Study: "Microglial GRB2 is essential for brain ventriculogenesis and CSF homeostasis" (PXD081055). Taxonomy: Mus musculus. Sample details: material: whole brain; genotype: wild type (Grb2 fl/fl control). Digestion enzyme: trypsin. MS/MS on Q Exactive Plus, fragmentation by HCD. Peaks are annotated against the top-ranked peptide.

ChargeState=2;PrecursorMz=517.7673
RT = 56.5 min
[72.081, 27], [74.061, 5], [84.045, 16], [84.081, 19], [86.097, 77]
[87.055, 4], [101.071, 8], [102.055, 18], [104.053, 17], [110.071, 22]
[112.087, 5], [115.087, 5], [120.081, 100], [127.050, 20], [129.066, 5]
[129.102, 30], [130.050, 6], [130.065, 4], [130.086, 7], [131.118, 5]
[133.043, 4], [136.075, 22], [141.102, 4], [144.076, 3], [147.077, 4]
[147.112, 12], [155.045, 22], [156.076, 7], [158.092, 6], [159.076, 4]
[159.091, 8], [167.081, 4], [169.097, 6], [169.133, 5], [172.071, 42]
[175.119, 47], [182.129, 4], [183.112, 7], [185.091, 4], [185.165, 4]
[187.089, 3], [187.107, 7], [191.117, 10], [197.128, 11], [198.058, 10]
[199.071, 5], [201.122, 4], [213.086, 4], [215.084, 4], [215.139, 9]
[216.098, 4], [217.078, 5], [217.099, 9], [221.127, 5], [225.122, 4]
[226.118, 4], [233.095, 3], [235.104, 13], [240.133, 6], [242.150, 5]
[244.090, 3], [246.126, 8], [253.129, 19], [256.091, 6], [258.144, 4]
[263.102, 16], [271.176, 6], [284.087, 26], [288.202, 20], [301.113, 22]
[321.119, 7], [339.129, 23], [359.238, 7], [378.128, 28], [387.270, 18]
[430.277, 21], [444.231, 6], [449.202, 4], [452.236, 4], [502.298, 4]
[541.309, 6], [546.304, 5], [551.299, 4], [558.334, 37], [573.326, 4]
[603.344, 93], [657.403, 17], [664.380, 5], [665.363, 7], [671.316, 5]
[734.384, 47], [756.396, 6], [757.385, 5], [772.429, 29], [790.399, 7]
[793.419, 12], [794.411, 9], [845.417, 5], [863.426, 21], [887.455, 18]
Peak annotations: 72.08 is V immonium, 84.05 is Q-NH3 immonium, 86.10 is L/I immonium, 101.07 is Q immonium, 112.09 is R-NH3 immonium, 120.08 is F immonium, 158.09 is y1-NH3, 175.12 is y1, 235.10 is a2, 263.10 is b2, 271.18 is y2-NH3, 288.20 is y2, 359.24 is y3, 378.13 is b3, 430.28 is y4, 444.23 is y8^2, 541.31 is y5-NH3, 558.33 is y5, 657.40 is y6, 772.43 is y7, 887.46 is y8
Peptide: FDDVQAAIR [0.99]
Modifications: none; Error: +0.8 ppm; Intensity explained: 38%; Backbone bonds with an ion: 8 of 8; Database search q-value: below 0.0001; From protein: Plexin-D1 (Plxnd1, Q3UH93); Species: Mus musculus; Neutral mass: 1033.520 Da; Order taken from the database: none
Another precursor seems to contribute: GNEMSEVLR, charge 2, m/z 517.75; its peaks: 172.07 is b2, 301.11 is b3, 387.27 is y3, 603.34 is y5, 734.38 is y6, 863.43 is y7